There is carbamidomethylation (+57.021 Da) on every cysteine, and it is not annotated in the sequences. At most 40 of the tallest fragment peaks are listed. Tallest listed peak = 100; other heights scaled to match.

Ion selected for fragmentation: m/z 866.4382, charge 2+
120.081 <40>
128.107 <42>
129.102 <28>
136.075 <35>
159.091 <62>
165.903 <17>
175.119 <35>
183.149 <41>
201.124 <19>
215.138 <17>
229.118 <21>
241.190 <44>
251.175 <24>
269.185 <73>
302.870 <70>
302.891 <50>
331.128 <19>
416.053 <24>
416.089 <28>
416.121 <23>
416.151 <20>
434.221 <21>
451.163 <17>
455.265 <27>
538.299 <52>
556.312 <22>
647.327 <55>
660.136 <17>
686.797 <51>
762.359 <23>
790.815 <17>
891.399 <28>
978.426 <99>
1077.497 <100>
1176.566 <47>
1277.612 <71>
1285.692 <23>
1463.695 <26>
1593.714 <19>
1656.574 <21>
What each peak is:
1077.497,y9
978.426,y8
269.185,b2
1277.612,y11
159.091,immonium W
647.327,y5
538.299,b4-H2O
1176.566,y10
241.190,a2
128.107,a1
175.119,y1
891.399,y7
455.265,b3
1463.695,y12
251.175,b2-H2O
762.359,y6
556.312,b4
229.118,DI internal
201.124,TV internal
Top candidate: (ac)-LLWTVVSEDIQACR, probability 0.80; or something else, probability 0.20
Observed mass: 1730.862 Da

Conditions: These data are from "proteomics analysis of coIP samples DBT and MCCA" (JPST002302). The sample was obtained from Mus musculus. The sample: genotype: wild type; treatment: anti-MCCA antibody pull-down. Digestion of the proteins employed trypsin. Spectra from Q Exactive, fragmentation method HCD.